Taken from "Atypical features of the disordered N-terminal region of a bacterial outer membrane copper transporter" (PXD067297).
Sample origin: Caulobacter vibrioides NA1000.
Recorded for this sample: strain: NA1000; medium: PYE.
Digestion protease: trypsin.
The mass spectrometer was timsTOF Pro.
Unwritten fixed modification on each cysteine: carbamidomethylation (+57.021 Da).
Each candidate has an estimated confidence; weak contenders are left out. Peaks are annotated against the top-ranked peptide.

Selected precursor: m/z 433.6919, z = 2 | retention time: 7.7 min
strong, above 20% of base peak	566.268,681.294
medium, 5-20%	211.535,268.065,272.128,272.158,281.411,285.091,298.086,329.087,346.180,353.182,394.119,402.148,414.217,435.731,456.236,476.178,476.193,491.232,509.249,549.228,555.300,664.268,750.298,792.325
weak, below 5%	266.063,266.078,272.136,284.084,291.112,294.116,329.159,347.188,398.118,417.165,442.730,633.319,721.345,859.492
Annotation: 681.29 [y6+]; 566.27 [y5+]; 792.33 [y7-NH3+]; 509.25 [y4+]; 346.18 [y3+]; 664.27 [y6-NH3+]; 491.23 [y4-H2O+]; 329.16 [y3-NH3+]; 284.08 [b3-NH3+]; 272.14 [y2-NH3+]
Plausible peptides:
1) GQDGYGNR (99%)
Calculated monoisotopic mass: 865.3678 Da | Precursor mass error: +1.6 ppm | Intensity explained: 57% | Bonds covered: 4 of 7 | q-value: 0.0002 | From protein: NADH dehydrogenase (CCNA_01964, A0A0H3C8M7) | Residues: 28-35 | Organism: Caulobacter vibrioides | Order taken from the database: G1-Q2, G6-R8